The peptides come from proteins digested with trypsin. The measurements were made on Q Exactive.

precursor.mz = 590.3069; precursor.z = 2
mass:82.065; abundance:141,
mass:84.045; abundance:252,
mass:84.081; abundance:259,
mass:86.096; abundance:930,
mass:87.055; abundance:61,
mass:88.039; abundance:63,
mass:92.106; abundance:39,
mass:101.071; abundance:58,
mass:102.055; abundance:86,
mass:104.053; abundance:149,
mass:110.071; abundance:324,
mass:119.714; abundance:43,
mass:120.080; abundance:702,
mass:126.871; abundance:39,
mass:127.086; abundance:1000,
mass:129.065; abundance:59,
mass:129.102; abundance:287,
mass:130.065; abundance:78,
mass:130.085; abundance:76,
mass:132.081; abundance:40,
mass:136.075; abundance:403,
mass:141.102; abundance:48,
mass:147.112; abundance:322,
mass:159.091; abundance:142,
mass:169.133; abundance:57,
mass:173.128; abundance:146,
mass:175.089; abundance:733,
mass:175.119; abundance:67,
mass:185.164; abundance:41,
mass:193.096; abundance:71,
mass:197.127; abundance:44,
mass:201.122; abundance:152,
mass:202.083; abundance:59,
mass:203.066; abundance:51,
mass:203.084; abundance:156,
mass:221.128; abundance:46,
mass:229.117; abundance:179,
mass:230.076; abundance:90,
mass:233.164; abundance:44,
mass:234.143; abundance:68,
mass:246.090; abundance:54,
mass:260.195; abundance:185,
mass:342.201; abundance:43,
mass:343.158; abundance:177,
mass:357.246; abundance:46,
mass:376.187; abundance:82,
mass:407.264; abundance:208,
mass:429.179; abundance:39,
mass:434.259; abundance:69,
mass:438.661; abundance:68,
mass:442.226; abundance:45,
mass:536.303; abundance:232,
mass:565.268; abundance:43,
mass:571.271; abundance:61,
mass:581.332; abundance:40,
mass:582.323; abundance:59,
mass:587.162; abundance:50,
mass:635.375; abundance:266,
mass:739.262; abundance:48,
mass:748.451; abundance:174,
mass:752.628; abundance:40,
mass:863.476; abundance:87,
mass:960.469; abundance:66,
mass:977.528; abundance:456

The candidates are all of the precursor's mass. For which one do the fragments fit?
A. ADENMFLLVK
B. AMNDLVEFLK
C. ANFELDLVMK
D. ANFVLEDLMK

Candidate B. Matched b and y ions stand at 1 for A, 9 for B, 1 for C and 1 for D.

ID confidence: 99%
Peaks accounted for: 147.112 y1, 260.195 y2, 407.264 y3, 536.303 y4, 635.375 y5, 748.451 y6, 863.476 y7, 977.528 y8, 203.084 b2, 129.102 y1-H2O, 130.085 y1-NH3, 175.089 a2, 201.122 internal-DL-CO, 202.083 internal-ND-CO, 229.117 internal-DL, 230.076 internal-ND, 246.090 internal-MN, 342.201 internal-LVE, 343.158 internal-NDL, 376.187 internal-VEF, 442.226 internal-NDLV, 84.045 immonium E-H2O, 84.081 immonium K-NH3, 86.096 immonium L/I, 87.055 immonium N, 88.039 immonium D, 102.055 immonium E, 104.053 immonium M, 120.080 immonium F